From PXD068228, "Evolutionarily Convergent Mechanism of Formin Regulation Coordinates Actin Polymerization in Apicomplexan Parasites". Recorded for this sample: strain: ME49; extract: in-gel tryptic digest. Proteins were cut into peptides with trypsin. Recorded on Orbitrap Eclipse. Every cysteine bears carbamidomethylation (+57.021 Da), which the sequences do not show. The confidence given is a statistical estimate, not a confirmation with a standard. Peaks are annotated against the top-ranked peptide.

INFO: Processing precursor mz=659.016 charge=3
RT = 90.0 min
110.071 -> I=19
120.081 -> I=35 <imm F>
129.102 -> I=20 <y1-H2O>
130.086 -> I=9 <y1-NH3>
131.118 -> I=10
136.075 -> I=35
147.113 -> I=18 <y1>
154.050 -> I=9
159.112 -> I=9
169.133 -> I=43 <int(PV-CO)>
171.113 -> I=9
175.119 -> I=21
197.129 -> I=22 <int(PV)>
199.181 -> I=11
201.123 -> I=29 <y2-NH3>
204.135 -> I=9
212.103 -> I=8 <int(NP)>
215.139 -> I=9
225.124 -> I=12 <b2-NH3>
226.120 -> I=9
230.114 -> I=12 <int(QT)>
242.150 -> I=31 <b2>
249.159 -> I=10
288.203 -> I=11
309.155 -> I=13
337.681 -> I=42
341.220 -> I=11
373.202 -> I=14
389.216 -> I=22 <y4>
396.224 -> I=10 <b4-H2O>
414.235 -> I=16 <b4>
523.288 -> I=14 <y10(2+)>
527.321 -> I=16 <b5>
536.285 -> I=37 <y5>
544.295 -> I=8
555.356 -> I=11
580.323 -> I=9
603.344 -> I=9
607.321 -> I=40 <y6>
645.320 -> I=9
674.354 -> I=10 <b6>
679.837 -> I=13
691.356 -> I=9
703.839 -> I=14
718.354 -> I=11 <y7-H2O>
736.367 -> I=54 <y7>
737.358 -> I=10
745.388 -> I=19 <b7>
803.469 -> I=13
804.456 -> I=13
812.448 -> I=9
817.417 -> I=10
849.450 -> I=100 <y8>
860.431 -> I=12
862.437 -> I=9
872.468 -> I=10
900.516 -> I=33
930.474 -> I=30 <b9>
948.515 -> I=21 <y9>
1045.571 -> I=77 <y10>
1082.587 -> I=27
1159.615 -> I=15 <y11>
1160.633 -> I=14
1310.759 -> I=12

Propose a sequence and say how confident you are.
IQTAIM(+15.99)AANPVLEAFGNAK (99%)

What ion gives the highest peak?
m/z 849.450, ion y8, the last 8 residues (LEAFGNAK), charge 1+.

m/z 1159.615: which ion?
The signal at m/z 1159.615 is annotated y11: the last 11 residues (NPVLEAFGNAK), charge 1+.

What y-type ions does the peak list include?
y1, y4, y5, y6, y7, y8, y9, y10 and y11.